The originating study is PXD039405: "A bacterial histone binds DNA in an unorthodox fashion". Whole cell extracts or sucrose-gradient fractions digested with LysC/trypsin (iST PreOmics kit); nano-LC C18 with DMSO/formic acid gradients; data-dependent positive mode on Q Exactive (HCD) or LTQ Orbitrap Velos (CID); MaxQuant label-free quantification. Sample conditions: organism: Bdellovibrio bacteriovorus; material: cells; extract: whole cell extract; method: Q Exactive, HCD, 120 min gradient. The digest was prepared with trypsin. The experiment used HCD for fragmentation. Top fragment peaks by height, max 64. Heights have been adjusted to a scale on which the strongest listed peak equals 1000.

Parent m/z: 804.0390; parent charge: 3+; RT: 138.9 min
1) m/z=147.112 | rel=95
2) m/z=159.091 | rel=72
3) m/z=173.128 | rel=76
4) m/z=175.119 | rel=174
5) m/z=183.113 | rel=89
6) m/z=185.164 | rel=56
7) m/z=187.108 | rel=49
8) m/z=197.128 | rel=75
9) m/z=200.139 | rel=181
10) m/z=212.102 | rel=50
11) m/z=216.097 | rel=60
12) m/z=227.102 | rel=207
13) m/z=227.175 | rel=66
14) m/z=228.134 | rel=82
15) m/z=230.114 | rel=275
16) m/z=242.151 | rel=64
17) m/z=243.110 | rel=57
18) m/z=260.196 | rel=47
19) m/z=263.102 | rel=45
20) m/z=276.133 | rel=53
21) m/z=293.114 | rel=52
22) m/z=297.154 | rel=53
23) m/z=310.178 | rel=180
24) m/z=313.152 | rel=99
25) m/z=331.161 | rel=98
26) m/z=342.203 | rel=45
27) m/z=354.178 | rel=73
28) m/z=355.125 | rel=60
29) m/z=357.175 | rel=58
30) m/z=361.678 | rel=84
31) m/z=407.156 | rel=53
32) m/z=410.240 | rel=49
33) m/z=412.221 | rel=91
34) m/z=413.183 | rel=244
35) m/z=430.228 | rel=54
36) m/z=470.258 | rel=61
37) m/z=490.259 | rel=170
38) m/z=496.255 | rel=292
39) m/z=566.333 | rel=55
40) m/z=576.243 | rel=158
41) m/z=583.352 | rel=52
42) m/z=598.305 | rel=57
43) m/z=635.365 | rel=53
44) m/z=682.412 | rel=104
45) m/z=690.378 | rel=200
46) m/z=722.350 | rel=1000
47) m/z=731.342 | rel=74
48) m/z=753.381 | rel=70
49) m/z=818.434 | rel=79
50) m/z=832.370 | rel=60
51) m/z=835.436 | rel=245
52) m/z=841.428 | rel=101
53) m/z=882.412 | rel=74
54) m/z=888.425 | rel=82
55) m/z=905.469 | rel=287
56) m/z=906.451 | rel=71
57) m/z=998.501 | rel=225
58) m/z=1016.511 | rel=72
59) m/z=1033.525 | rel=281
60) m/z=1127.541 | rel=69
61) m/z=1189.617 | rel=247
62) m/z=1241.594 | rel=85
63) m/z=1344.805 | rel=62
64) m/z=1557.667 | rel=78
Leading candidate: TQTVWDYFQNEYLPEWYK (99%)
Modified residues: none; Mass error: -0.1 ppm; Share of listed intensity explained: 53%; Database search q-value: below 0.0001; From protein: protein-glutamate O-methyltransferase (cheR, Q6MJE8); Location: 83-100; Neutral mass: 2409.095 Da
Peak assignments:
1) m/z=147.112 | rel=95 | ann=y1
2) m/z=159.091 | rel=72 | ann=immonium W
3) m/z=173.128 | rel=76 | ann=?
4) m/z=175.119 | rel=174 | ann=?
5) m/z=183.113 | rel=89 | ann=?
6) m/z=185.164 | rel=56 | ann=?
7) m/z=187.108 | rel=49 | ann=?
8) m/z=197.128 | rel=75 | ann=?
9) m/z=200.139 | rel=181 | ann=?
10) m/z=212.102 | rel=50 | ann=b2-H2O
11) m/z=216.097 | rel=60 | ann=?
12) m/z=227.102 | rel=207 | ann=internal PE
13) m/z=227.175 | rel=66 | ann=?
14) m/z=228.134 | rel=82 | ann=?
15) m/z=230.114 | rel=275 | ann=b2
16) m/z=242.151 | rel=64 | ann=?
17) m/z=243.110 | rel=57 | ann=internal QN
18) m/z=260.196 | rel=47 | ann=?
19) m/z=263.102 | rel=45 | ann=?
20) m/z=276.133 | rel=53 | ann=internal FQ
21) m/z=293.114 | rel=52 | ann=internal EY
22) m/z=297.154 | rel=53 | ann=?
23) m/z=310.178 | rel=180 | ann=y2
24) m/z=313.152 | rel=99 | ann=y4^2
25) m/z=331.161 | rel=98 | ann=b3
26) m/z=342.203 | rel=45 | ann=?
27) m/z=354.178 | rel=73 | ann=?
28) m/z=355.125 | rel=60 | ann=?
29) m/z=357.175 | rel=58 | ann=?
30) m/z=361.678 | rel=84 | ann=y5^2
31) m/z=407.156 | rel=53 | ann=internal NEY
32) m/z=410.240 | rel=49 | ann=?
33) m/z=412.221 | rel=91 | ann=b4-H2O
34) m/z=413.183 | rel=244 | ann=internal PEW
35) m/z=430.228 | rel=54 | ann=b4
36) m/z=470.258 | rel=61 | ann=?
37) m/z=490.259 | rel=170 | ann=?
38) m/z=496.255 | rel=292 | ann=y3
39) m/z=566.333 | rel=55 | ann=?
40) m/z=576.243 | rel=158 | ann=internal PEWY
41) m/z=583.352 | rel=52 | ann=?
42) m/z=598.305 | rel=57 | ann=b5-H2O
43) m/z=635.365 | rel=53 | ann=?
44) m/z=682.412 | rel=104 | ann=?
45) m/z=690.378 | rel=200 | ann=?
46) m/z=722.350 | rel=1000 | ann=y5
47) m/z=731.342 | rel=74 | ann=b6
48) m/z=753.381 | rel=70 | ann=?
49) m/z=818.434 | rel=79 | ann=?
50) m/z=832.370 | rel=60 | ann=?
51) m/z=835.436 | rel=245 | ann=y6
52) m/z=841.428 | rel=101 | ann=?
53) m/z=882.412 | rel=74 | ann=?
54) m/z=888.425 | rel=82 | ann=?
55) m/z=905.469 | rel=287 | ann=?
56) m/z=906.451 | rel=71 | ann=?
57) m/z=998.501 | rel=225 | ann=y7
58) m/z=1016.511 | rel=72 | ann=?
59) m/z=1033.525 | rel=281 | ann=?
60) m/z=1127.541 | rel=69 | ann=y8
61) m/z=1189.617 | rel=247 | ann=?
62) m/z=1241.594 | rel=85 | ann=y9
63) m/z=1344.805 | rel=62 | ann=?
64) m/z=1557.667 | rel=78 | ann=b12-H2O